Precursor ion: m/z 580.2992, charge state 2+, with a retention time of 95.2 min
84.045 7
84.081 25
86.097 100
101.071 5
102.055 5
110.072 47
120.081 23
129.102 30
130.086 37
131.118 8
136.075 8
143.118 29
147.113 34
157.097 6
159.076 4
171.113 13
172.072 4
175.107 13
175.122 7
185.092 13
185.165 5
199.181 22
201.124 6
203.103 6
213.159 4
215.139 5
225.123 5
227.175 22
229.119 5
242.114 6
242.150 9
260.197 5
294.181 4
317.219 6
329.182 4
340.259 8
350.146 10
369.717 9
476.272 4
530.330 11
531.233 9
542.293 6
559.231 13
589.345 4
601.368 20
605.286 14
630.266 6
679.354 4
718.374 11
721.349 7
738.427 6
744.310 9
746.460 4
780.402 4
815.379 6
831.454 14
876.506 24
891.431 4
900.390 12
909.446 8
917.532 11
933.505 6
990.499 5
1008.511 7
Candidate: [Gln->pyro-Glu]-QYFHAGGVGLK
How sure: high
Elemental formula: C55H78N14O14
Monoisotopic mass: 1158.5822 Da
Matched intensity: 58%
Cleavages seen: 7 of 10
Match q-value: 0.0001
Precursor neutral mass: 1158.584 Da
Order not shown by the fragments: Q1-F3
Fragment assignments: [(84.045, "a(1)"), (84.081, "immonium K-NH3"), (86.097, "immonium L/I"), (101.071, "immonium Q"), (110.072, "immonium H"), (120.081, "immonium F"), (129.102, "y(1)-H2O"), (130.086, "y(1)-NH3"), (136.075, "immonium Y"), (143.118, "internal-GL-CO"), (147.113, "y(1)"), (157.097, "internal-GV"), (171.113, "internal-GL"), (260.197, "y(2)"), (317.219, "y(3)"), (369.717, "y(8)++"), (530.330, "y(6)"), (531.233, "a(4)"), (559.231, "b(4)"), (601.368, "y(7)"), (630.266, "b(5)"), (738.427, "y(8)"), (744.310, "b(7)")]

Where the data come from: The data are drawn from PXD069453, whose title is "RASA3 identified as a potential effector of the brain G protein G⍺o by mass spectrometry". Taxonomy: Mus musculus. Cleaved with trypsin. Run on Q Exactive Plus.